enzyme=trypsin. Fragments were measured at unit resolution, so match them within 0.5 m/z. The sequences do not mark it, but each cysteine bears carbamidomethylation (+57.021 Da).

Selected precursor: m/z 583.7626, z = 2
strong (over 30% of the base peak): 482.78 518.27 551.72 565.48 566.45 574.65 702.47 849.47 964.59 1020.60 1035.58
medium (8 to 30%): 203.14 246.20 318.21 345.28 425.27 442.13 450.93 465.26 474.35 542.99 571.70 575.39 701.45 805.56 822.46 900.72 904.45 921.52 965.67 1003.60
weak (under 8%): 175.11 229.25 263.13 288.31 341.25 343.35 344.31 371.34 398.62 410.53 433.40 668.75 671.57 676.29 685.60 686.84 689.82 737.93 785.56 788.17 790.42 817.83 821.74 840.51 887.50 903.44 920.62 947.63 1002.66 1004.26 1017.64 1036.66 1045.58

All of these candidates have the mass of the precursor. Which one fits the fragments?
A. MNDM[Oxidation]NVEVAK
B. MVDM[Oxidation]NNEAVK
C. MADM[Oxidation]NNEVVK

C
The b and y ion matches total 5 for A, 6 for B and 16 for C.

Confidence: 99%
Matched peaks: 175.11 a(2); 203.14 b(2); 229.25 y(2)-NH3; 246.20 y(2); 318.21 b(3); 345.28 y(3); 425.27 y(7)^2+; 465.26 b(4); 474.35 y(4); 482.78 y(8)^2+; 518.27 y(9)^2+; 574.65 precursor-H2O^2+; 676.29 b(6)-NH3; 702.47 y(6); 822.46 b(7); 849.47 y(7); 903.44 b(8)-H2O; 904.45 b(8)-NH3; 921.52 b(8); 964.59 y(8); 965.67 y(8) M+1; 1017.64 y(9)-H2O; 1020.60 b(9); 1035.58 y(9); 1036.66 y(9) M+1